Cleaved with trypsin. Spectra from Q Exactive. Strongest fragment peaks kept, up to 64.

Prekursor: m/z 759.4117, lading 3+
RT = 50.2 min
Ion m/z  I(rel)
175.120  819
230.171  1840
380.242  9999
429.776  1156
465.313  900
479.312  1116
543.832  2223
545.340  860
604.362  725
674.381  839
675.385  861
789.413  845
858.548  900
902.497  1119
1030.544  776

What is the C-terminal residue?
That is arginine (R).

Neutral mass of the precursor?
2275.213 Da, the result of (m/z minus 1.00728) times 3.

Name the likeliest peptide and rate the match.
{"(+229.16)-K(+229.16)GDVVEC(+57.02)QIDEIGSIR": "99%"}

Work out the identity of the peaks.
175.12 y1 | 545.34 y5 | 674.38 y6 | 789.41 y7 | 902.50 y8 | 1030.54 y9 | 380.24 b3²⁺ | 858.55 b4 | 429.78 b4²⁺ | 479.31 b5²⁺ | 543.83 b6²⁺ | 230.17 whole tag

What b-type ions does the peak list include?
b3, b4, b5 and b6.

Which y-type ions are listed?
y1, y5, y6, y7, y8 and y9.

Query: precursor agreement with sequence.
Calculated m/z 759.4155 implies an error of -5.1 ppm.